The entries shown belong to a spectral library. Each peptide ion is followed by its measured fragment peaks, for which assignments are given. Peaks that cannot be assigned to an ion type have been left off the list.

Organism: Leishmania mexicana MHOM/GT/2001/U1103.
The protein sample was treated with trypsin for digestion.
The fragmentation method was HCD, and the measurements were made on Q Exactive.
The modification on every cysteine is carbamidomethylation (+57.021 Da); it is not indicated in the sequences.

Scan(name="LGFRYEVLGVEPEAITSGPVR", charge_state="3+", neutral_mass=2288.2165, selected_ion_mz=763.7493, mass_to_charge=[185.128,199.107,201.086,209.091,215.139,227.102,229.118,293.112,298.140,354.214,371.238,411.233,428.261,474.281,513.783,515.294,599.312,616.341,729.425,738.391,766.387,800.461,837.463,848.428,865.455,911.488,922.477,929.503,950.538,978.543,1008.548,1009.551,1026.557,1035.562,1106.636,1134.629,1155.599,1235.677,1263.671,1311.680], i=[2.9,25.9,6.5,6.0,3.0,37.4,2.5,2.7,33.7,9.1,4.6,13.5,21.7,6.2,2.6,27.7,3.3,62.5,35.7,8.5,32.6,55.9,6.9,3.3,24.3,5.9,15.7,25.8,10.6,13.9,8.6,9.2,100.0,76.2,30.2,19.1,8.9,37.6,36.4,5.5], annotation=["int AI","int EP-CO","int EA","int EP-H2O","int IT","int EP","int EV","int YE","int PEA","y3-NH3","y3","y4-NH3","y4","b4","y10++","y5","y6-NH3","y6","y7","a6","b6","y8","a7","b7-NH3","b7","y9-H2O","b17-H2O++","y9","a8","b8","y10-H2O","y10-H2O iso1","y10","b9","a10","b10","y11","a11","b11","y13"])
Chance of being right: 99%

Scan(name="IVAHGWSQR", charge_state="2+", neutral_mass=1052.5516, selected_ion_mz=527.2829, mass_to_charge=[181.108,185.165,195.088,209.103,213.160,216.097,244.107,266.125,286.151,303.176,308.170,365.194,373.183,381.166,385.688,390.208,393.260,421.206,421.257,468.202,470.741,478.271,559.261,576.288,615.300,616.285,633.310,753.349,770.368,824.381,841.406,940.470], i=[10.8,32.3,6.7,22.4,14.5,1.8,3.1,7.4,4.3,1.2,3.4,1.2,5.5,1.3,28.7,9.0,3.5,5.3,1.1,1.1,2.9,1.1,1.4,18.8,1.7,4.6,100.0,3.1,28.7,4.8,54.9,8.1], annotation=["int AH-CO","a2","int HG","int AH","b2","int SQ","int GW","int AHG","y2-NH3","y2","int VAH","int VAHG","y3-NH3","int HGW","y6++","y3","a4","y7++","b4","int HGWS","y8++","b5","y4-NH3","y4","y5-H2O","y5-NH3","y5","y6-NH3","y6","y7-NH3","y7","y8"])
Chance of being right: 99%

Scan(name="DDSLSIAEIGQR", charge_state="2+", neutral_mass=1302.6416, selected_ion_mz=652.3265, mass_to_charge=[186.089,201.087,201.123,203.066,231.061,300.083,314.172,318.093,343.172,360.199,401.202,413.166,473.281,500.201,602.326,673.360,786.446,873.479,986.560], i=[3.7,3.1,7.7,20.7,43.1,49.6,3.6,36.6,6.5,22.2,6.8,4.5,29.9,7.0,23.9,75.8,42.4,100.0,16.6], annotation=["int GQ","int AE","int SL","a2","b2","b3-H2O","int IAE","b3","y3-NH3","y3","int SIAE","b4-H2O","y4","b5-H2O","y5","y6","y7","y8","y9"])
Chance of being right: 99%

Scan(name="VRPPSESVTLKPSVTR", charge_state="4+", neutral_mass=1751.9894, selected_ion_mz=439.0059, mass_to_charge=[183.113,185.092,187.108,187.144,197.128,201.123,215.139,239.150,242.187,256.177,259.140,266.149,270.145,276.163,280.165,284.161,288.156,344.211,353.229,411.187,451.278,462.267,519.304,537.314,541.308,542.297,559.319,638.361,666.355,687.415,725.398,735.379,753.387,800.497,901.548], i=[3.2,2.4,5.1,11.2,5.7,3.7,4.8,30.2,3.8,12.8,2.4,3.2,5.8,2.6,2.6,2.7,6.1,6.8,12.6,2.7,3.5,10.0,10.8,11.2,4.6,6.0,100.0,7.9,13.2,19.6,5.5,8.2,8.0,8.9,10.0], annotation=["int VT-H2O","int PS","int SV","int TL-CO","int TL-H2O","int VT","int TL","b2-NH3","int LK","b2","y2-NH3","int PSV-H2O","int SVT-H2O","y2","y5++","int PSV","int SVT","y6++","b3","int PPSE","y8++","y4","b5-H2O","b5","y5-H2O","y5-NH3","y5","a6","b6","y6","a7","b7-H2O","b7","y7","y8"])
Chance of being right: 99%

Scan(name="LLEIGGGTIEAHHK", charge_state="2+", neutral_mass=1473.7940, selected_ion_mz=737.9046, mass_to_charge=[197.129,199.180,215.139,225.123,227.175,243.134,266.160,275.124,284.171,328.223,338.208,346.163,356.218,413.241,421.231,492.265,503.755,603.300,621.310,734.395,835.435,892.461,949.482,988.496,1006.508,1101.568,1119.584,1230.630,1248.623], i=[10.0,100.0,30.9,4.4,90.6,25.8,15.3,14.1,26.4,3.0,3.3,3.1,41.5,4.1,24.5,16.6,4.1,9.6,24.4,8.3,4.1,13.5,18.1,21.1,81.5,3.0,26.0,8.5,13.0], annotation=["int TI-H2O","a2","int TI","int LE-H2O","b2","int LE","y2-H2O","int HH","y2","a3","b3-H2O","int AHH","b3","int LEIG","y3","y4","y10++","y5-H2O","y5","y6","y7","y8","y9","y10-H2O","y10","y11-H2O","y11","y12-H2O","y12"])
Chance of being right: 99%

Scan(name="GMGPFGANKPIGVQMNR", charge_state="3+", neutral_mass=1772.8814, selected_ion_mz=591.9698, mass_to_charge=[189.069,302.150,420.205,548.262,704.351,716.382,817.441,897.466,914.487,1042.584,1156.626], i=[4.4,5.0,6.7,14.3,33.6,2.7,11.1,5.9,100.0,5.1,4.4], annotation=["b2","int GPF","y3","y4","y6","y13++","y7","y8-NH3","y8","y9","y10"])
Chance of being right: 99%